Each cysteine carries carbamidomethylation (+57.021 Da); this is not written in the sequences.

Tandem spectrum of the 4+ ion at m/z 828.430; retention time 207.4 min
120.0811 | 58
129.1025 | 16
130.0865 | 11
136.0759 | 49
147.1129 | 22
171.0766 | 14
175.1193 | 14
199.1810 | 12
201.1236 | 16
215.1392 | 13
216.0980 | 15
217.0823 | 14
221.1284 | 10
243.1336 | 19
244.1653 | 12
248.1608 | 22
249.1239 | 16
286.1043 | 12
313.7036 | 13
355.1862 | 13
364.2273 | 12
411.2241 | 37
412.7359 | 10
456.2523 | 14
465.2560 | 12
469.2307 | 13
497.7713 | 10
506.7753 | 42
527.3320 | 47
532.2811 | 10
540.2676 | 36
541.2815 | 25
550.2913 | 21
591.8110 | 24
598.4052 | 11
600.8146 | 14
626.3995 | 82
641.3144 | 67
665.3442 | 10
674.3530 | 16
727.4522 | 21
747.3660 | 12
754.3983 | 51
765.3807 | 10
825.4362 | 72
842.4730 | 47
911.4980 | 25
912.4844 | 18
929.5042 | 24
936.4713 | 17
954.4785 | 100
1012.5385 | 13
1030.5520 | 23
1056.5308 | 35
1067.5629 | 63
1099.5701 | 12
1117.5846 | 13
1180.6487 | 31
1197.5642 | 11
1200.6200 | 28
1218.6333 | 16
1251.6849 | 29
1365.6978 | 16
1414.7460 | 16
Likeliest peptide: RAVSLVTDSTSTFLSQTTYALIEAITEYTK via the M+1 peak [60%] / RAVSLVTDSTSTFLSQ(+0.98)TTYALIEAITEYTK [25%]
Deamidation and a 13C precursor both add about 1 Da.
Protein match: Diablo IAP-binding mitochondrial protein (DIABLO, Q9NR28)
Position in protein: 76-105
Taxon: Homo sapiens
Observed mass: 3309.691 Da (M+1 peak)
Assignments for the leading candidate: 120.0811 imm(F); 129.1025 y1-H2O; 130.0865 y1-NH3; 136.0759 imm(Y); 147.1129 y1; 201.1236 internal SL; 215.1392 internal IT; 216.0980 internal SQ; 217.0823 internal TD; 221.1284 internal TF-CO; 243.1336 internal IE; 248.1608 y2; 249.1239 internal TF; 313.7036 b6^2; 364.2273 b7^2; 411.2241 y3; 412.7359 b8-H2O^2; 456.2523 b9-H2O^2; 465.2560 b9^2; 469.2307 y8-NH3^2; 506.7753 b10-H2O^2; 527.3320 b5; 540.2676 y4; 550.2913 b11-H2O^2; 598.4052 a6; 600.8146 b12-H2O^2; 626.3995 b6; 641.3144 y5; 674.3530 b13-H2O^2; 727.4522 b7; 754.3983 y6; 825.4362 y7; 842.4730 b8; 911.4980 b9-H2O; 912.4844 b9-NH3; 929.5042 b9; 936.4713 y8-H2O; 954.4785 y8; 1012.5385 b10-H2O; 1030.5520 b10; 1056.5308 b20-H2O^2; 1067.5629 y9; 1099.5701 b11-H2O; 1117.5846 b11; 1180.6487 y10; 1200.6200 b12-H2O; 1218.6333 b12; 1251.6849 y11; 1365.6978 b13; 1414.7460 y12

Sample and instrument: The specimen is from Homo sapiens. Recorded for this sample: run type: fraction series; strain: HEK293; material: cells; dose: 250 µg peptide; fraction: 03. The digesting enzyme was trypsin. Fragmented by HCD.